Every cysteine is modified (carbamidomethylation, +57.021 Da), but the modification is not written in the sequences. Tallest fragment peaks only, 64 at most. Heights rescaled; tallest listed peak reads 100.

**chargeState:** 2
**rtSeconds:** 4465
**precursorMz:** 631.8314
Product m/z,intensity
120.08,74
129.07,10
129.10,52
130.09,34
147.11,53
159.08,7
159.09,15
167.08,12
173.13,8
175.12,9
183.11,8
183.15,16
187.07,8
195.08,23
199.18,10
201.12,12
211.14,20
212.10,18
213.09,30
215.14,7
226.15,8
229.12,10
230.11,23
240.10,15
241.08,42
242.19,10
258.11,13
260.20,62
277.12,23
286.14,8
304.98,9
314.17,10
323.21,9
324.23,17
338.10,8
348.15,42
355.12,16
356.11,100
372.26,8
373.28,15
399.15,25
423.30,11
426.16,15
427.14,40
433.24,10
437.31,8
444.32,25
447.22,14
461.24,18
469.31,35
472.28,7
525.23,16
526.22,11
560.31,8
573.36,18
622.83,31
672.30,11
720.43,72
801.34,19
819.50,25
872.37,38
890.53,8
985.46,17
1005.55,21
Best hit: QEDAVFEAILK
Certainty: secure
Lower-ranked matches: none
Mods: none
Monoisotopic mass: 1261.6554 Da
Precursor mass error: -5.7 ppm
Matched intensity: 72%
Backbone bonds with an ion: 9 of 10
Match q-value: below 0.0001
Neutral mass: 1261.648 Da
Residues the ladder does not order: Q1-E2
Explained peaks: 147.11 y1+; 260.20 y2+; 373.28 y3+; 444.32 y4+; 573.36 y5+; 720.43 y6+; 819.50 y7+; 890.53 y8+; 1005.55 y9+; 258.11 b2+; 129.10 y1-H2O+; 130.09 y1-NH3+; 242.19 y2-H2O+; 240.10 b2-H2O+; 241.08 b2-NH3+; 355.12 b3-H2O+; 356.11 b3-NH3+; 426.16 b4-H2O+; 427.14 b4-NH3+; 525.23 b5-H2O+; 672.30 b6-H2O+; 801.34 b7-H2O+; 872.37 b8-H2O+; 985.46 b9-H2O+; 230.11 a2+; 622.83 precursor-H2O++; 159.08 DA-CO internal; 187.07 DA internal; 277.12 FE internal; 286.14 DAV internal; 314.17 EAI internal; 348.15 FEA internal; 447.22 AVFE internal; 461.24 FEAI internal; 120.08 immonium F

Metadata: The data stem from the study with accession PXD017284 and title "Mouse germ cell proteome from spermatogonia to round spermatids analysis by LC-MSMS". The sample analysed here came from Mus musculus. The sample: material: male germ cells; time: round spermatids; fraction: fraction 1. Proteolysis: trypsin. Fragment spectra were generated by HCD and measured on Q Exactive HF.